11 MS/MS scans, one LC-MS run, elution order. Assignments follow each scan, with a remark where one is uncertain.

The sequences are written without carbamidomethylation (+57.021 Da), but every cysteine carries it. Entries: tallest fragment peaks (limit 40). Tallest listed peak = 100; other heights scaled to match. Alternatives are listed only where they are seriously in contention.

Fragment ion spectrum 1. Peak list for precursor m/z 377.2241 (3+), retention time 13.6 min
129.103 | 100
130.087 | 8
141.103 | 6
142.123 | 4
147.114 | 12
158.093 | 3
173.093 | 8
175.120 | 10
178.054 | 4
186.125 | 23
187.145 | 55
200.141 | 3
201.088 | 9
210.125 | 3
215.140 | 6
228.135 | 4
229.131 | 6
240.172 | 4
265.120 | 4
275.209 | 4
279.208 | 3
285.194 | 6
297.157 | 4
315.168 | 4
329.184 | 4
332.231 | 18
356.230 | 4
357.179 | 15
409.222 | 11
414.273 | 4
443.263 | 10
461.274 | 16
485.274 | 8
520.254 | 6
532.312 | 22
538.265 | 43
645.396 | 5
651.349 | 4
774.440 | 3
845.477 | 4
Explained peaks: 129.103 -> y1-H2O; 532.312 -> y5; 461.274 -> y4; 357.179 -> b3; 147.114 -> y1; 443.263 -> y4-H2O; 130.087 -> y1-NH3; 485.274 -> internal-ENLK; 215.140 -> a2; 315.168 -> y3-H2O; 329.184 -> a3; 356.230 -> internal-NLK
Proposed sequence: IENLKAKADK
Chance of being right: 85%
Also possible: none of these [15%]

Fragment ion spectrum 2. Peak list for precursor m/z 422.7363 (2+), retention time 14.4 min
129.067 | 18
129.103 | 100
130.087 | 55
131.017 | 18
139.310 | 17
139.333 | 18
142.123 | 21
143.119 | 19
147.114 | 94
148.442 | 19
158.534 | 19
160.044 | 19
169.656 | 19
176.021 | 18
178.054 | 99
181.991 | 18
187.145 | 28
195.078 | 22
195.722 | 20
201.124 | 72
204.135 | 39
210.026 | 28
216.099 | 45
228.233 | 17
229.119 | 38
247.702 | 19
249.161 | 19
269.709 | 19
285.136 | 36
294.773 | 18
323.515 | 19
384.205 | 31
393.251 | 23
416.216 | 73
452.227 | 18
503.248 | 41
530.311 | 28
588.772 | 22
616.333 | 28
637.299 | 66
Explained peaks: 129.103 -> y1-H2O; 147.114 -> y1; 130.087 -> y1-NH3; 216.099 -> b2; 530.311 -> y4; 393.251 -> y3; 452.227 -> b4
Proposed sequence: TNVHFVK
Chance of being right: 70%
Also possible: none of these [30%]

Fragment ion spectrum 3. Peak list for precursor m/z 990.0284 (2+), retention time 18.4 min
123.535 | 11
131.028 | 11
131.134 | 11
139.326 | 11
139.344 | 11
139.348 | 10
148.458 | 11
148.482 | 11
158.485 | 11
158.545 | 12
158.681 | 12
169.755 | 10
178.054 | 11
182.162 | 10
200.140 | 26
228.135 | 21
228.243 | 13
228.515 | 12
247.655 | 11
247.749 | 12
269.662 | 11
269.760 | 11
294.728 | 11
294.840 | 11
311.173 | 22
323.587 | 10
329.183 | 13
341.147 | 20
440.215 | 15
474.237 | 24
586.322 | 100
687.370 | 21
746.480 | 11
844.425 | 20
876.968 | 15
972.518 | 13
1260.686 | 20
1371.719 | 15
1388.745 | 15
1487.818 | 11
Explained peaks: 200.140 -> a2; 474.237 -> b4-H2O; 311.173 -> b3-H2O; 228.135 -> b2; 1260.686 -> y11; 1388.745 -> y12; 1371.719 -> y12-NH3; 329.183 -> b3; 1487.818 -> y13; 746.480 -> y6
Proposed sequence: NITYVQGNLDDKETLKK
Chance of being right: 90%

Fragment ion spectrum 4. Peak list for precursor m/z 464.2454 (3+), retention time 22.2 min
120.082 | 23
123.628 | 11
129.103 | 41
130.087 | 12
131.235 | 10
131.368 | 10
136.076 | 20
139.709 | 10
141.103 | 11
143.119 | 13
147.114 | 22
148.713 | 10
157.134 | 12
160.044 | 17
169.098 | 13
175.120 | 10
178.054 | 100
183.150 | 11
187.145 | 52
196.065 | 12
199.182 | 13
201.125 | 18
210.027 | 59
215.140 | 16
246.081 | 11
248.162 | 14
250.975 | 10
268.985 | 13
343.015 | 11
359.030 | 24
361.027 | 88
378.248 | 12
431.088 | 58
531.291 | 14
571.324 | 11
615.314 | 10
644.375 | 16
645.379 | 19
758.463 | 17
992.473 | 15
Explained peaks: no assignments
Proposed sequence: no confident match

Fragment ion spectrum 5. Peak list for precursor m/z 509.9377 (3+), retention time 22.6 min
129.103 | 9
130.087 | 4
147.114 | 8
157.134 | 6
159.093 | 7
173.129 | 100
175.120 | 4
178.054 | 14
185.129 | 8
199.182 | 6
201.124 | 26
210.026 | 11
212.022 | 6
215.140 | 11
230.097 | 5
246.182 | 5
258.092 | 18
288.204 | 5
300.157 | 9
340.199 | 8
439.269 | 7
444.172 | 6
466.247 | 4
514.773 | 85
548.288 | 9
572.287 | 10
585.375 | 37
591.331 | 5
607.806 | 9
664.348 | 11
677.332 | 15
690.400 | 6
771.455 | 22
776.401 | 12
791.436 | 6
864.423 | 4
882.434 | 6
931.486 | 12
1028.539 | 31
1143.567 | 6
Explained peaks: 173.129 -> a2; 514.773 -> y8++; 585.375 -> y5; 1028.539 -> y8; 201.124 -> b2; 771.455 -> y6; 258.092 -> internal-PC; 931.486 -> y7; 664.348 -> y11++; 572.287 -> y9++; 607.806 -> y10++; 129.103 -> y1-H2O; 300.157 -> internal-IAD; 147.114 -> y1; 340.199 -> internal-PNK; 185.129 -> internal-IA; 159.093 -> immonium W; 439.269 -> internal-PNKV; 157.134 -> internal-IA-CO; 1143.567 -> y9; 444.172 -> internal-PCW; 230.097 -> internal-PC-CO; 246.182 -> y2; 130.087 -> y1-NH3; 466.247 -> y7++
Proposed sequence: SLIADPCWPNKVK
Chance of being right: 99%

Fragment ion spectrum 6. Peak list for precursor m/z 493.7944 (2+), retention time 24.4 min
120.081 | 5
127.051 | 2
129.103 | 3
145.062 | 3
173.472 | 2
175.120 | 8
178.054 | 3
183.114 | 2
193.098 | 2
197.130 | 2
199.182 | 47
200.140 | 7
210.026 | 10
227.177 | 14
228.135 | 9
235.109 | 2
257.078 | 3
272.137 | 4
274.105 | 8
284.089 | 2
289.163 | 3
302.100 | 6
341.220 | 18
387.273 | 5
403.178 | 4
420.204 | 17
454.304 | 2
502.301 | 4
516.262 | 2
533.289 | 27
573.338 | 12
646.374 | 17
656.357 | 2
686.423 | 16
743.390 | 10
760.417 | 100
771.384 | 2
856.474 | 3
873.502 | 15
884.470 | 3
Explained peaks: 760.417 -> y6; 199.182 -> a2; 533.289 -> y4; 341.220 -> b3; 646.374 -> y5; 420.204 -> y3; 873.502 -> y7; 227.177 -> b2; 743.390 -> y6-NH3; 228.135 -> internal-IN; 175.120 -> y1; 200.140 -> internal-IN-CO; 403.178 -> y3-NH3; 272.137 -> y2-NH3; 856.474 -> y7-NH3; 289.163 -> y2; 516.262 -> y4-NH3; 454.304 -> b4
Proposed sequence: IINLIMNR
Chance of being right: 99%

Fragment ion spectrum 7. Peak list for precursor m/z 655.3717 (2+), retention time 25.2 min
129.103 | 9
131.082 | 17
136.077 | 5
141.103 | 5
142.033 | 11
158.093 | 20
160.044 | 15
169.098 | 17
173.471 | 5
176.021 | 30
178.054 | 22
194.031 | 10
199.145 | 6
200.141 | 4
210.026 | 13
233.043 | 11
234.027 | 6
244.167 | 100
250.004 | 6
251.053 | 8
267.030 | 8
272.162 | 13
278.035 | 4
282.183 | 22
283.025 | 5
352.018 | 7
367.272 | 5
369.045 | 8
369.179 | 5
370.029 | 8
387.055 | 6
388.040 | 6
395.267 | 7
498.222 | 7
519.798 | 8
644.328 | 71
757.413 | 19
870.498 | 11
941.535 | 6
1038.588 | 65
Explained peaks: no assignments
Proposed sequence: unassigned

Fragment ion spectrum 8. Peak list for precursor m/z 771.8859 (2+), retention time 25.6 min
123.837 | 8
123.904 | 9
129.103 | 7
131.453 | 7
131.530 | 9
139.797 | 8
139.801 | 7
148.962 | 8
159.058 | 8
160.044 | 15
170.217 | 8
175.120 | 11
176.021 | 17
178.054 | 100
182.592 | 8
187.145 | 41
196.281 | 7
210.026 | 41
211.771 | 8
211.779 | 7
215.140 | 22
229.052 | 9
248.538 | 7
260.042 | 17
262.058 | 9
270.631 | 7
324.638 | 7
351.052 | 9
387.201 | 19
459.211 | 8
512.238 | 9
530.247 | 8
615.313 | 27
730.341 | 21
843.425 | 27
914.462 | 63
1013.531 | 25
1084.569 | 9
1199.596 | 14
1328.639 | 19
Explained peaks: no assignments
Proposed sequence: no reliable match

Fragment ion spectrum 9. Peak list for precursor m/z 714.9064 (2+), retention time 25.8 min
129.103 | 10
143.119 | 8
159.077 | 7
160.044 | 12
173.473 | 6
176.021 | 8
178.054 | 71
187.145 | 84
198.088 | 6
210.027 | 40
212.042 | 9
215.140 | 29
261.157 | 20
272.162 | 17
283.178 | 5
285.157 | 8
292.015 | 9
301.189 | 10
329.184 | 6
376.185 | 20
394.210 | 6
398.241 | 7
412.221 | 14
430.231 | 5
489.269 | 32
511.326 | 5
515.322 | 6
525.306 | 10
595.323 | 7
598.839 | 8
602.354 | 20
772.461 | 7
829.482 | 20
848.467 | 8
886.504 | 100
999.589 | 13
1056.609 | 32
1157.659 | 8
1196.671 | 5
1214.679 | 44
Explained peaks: no assignments
Proposed sequence: no confident match

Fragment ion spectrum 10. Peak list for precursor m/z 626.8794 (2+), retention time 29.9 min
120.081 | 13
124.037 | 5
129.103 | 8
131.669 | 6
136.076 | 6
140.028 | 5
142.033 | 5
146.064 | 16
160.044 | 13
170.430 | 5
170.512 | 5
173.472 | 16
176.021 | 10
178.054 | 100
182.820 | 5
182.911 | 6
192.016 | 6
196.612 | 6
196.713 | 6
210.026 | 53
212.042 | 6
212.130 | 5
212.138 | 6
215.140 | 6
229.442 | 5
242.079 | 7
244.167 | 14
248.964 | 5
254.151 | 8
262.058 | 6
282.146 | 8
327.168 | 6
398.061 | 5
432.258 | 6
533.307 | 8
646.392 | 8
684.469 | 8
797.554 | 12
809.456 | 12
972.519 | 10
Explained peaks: no assignments
Proposed sequence: not identified

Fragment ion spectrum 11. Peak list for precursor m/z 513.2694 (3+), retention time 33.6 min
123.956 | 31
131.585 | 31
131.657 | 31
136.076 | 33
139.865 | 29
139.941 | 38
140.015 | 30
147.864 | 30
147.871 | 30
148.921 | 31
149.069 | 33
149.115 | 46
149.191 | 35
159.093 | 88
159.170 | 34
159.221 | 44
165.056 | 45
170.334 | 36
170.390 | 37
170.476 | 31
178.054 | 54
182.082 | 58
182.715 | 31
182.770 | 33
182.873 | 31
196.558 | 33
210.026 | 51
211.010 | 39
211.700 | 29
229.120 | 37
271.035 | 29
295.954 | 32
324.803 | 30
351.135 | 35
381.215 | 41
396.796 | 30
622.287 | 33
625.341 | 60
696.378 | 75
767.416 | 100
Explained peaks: 767.416 -> y7; 696.378 -> y6; 625.341 -> y5; 381.215 -> y3
Proposed sequence: ATTPESAIAAIMSFK
Chance of being right: 80%
Also possible: none of these [20%]

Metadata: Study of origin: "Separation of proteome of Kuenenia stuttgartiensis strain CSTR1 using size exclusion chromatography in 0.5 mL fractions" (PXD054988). The sample was obtained from Candidatus Kuenenia stuttgartensis. The sample: run type: fraction series; strain: CSTR1; material: cell extract; extract: size exclusion fraction F18 (0.5 mL); fraction: F18. Proteins were digested with trypsin. How were the spectra acquired? On Orbitrap Fusion, using HCD.